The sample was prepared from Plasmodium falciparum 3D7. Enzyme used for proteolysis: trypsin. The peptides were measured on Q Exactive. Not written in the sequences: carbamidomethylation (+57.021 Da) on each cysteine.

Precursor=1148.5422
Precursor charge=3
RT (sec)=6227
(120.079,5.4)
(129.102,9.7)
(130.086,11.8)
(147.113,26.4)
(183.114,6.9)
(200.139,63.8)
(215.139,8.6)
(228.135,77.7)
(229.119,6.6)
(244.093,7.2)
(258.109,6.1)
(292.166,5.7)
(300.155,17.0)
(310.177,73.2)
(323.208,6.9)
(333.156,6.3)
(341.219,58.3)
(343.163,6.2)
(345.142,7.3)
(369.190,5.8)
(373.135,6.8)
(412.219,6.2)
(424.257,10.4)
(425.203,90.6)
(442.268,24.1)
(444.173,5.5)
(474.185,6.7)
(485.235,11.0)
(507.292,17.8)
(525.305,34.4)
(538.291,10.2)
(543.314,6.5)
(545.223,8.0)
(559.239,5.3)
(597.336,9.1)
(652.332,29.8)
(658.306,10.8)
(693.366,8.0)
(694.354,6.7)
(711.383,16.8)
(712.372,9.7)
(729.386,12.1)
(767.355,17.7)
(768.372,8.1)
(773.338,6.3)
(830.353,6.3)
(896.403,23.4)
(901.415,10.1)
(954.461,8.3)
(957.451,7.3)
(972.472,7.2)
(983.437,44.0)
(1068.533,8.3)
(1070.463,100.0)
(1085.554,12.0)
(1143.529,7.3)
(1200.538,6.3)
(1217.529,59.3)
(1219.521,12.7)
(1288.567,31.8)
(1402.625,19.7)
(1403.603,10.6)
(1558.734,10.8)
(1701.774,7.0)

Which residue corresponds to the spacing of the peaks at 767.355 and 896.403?
The interval measures 129.048 and matches glutamate (E), residue mass 129.043.

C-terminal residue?
That is lysine (K).

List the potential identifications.
1. NILTTWGDALTDQEAIDALNAFSSEDNIDYK (near certain, 99%)

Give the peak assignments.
[(147.113, "y1"), (310.177, "y2"), (425.203, "y3"), (538.291, "y4"), (652.332, "y5"), (767.355, "y6"), (896.403, "y7"), (983.437, "y8"), (1070.463, "y9"), (1217.529, "y10"), (1288.567, "y11"), (1402.625, "y12"), (1701.774, "y15"), (228.135, "b2"), (341.219, "b3"), (442.268, "b4"), (543.314, "b5"), (729.386, "b6"), (972.472, "b9"), (1085.554, "b10"), (1558.734, "b14"), (129.102, "y1-H2O"), (130.086, "y1-NH3"), (292.166, "y2-H2O"), (323.208, "b3-H2O"), (424.257, "b4-H2O"), (525.305, "b5-H2O"), (711.383, "b6-H2O"), (712.372, "b6-NH3"), (954.461, "b9-H2O"), (1068.533, "b10-NH3"), (200.139, "a2"), (215.139, "internal LT"), (229.119, "internal ID"), (244.093, "internal DQ"), (258.109, "internal QE"), (300.155, "internal DAL"), (333.156, "internal NAF"), (343.163, "internal DNI"), (345.142, "internal TDQ"), (373.135, "internal DQE"), (444.173, "internal DQEA"), (474.185, "internal TDQE"), (120.079, "immonium F")]

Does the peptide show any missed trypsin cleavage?
Count: 0.

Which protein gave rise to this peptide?
Calmodulin (PF3D7_1246400, Q8I4W8), residues 166 to 196.

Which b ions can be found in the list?
b2, b3, b4, b5, b6, b9, b10 and b14.

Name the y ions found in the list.
y1, y2, y3, y4, y5, y6, y7, y8, y9, y10, y11, y12 and y15.